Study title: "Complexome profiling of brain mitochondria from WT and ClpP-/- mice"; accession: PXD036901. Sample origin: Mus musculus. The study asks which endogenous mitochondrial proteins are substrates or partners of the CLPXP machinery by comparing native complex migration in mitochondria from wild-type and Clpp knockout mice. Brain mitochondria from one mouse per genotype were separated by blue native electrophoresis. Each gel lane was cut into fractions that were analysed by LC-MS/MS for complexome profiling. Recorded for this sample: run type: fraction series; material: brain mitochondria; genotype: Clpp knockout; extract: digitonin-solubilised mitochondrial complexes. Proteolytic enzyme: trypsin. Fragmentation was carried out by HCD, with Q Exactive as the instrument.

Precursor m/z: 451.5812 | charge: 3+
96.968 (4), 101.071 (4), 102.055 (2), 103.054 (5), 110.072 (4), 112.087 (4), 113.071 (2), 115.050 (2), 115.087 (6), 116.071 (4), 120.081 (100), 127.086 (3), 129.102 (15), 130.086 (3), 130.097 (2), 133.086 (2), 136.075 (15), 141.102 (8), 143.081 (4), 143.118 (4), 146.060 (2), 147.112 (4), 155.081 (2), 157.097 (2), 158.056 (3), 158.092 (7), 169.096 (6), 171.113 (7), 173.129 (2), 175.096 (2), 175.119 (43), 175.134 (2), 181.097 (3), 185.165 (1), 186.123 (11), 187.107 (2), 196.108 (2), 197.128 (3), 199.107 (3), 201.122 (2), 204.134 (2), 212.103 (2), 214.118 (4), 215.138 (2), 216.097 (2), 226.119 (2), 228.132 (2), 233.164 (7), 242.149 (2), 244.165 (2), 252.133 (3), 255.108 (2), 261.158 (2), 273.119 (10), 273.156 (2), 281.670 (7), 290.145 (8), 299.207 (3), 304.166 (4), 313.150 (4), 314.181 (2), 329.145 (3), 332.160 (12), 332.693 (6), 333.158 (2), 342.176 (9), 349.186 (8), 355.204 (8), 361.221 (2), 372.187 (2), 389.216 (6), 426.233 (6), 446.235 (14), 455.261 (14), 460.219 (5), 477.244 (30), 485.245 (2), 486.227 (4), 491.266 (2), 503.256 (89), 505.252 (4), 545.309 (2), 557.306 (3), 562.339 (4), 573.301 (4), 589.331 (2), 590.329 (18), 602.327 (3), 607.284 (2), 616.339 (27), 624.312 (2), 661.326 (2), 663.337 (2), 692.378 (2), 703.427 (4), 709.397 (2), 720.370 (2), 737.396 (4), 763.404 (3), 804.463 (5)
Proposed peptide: (cam)-YKQIFLGGVDR
Estimated confidence: tentative
Other possibilities: YK(cam)QIFLGGVDR [doubtful]
Same sequence; the site is what is uncertain.
Neutral mass: 1351.722 Da
Identified fragments, assuming the first:
  175.119 y1
  290.145 y2
  389.216 y3
  446.235 y4
  503.256 y5
  252.133 y5(2+)
  616.339 y6
  763.404 y7
  349.186 b2
  175.096 b2(2+)
  477.244 b3
  590.329 b4
  737.396 b5
  158.092 y1-NH3
  273.119 y2-NH3
  372.187 y3-NH3
  485.245 y5-H2O
  486.227 y5-NH3
  332.160 b2-NH3
  460.219 b3-NH3
  573.301 b4-NH3
  720.370 b5-NH3
  709.397 a5
  115.050 GG internal
  129.102 GV-CO internal
  143.118 LG-CO internal
  157.097 GV internal
  171.113 LG internal
  214.118 GGV internal
  228.132 LGG internal
  233.164 IF-CO internal
  242.149 QI internal
  261.158 IF internal
  329.145 GGVD internal
  101.071 Imm-Q
  112.087 Imm-R-NH3
  120.081 Imm-F
  136.075 Imm-Y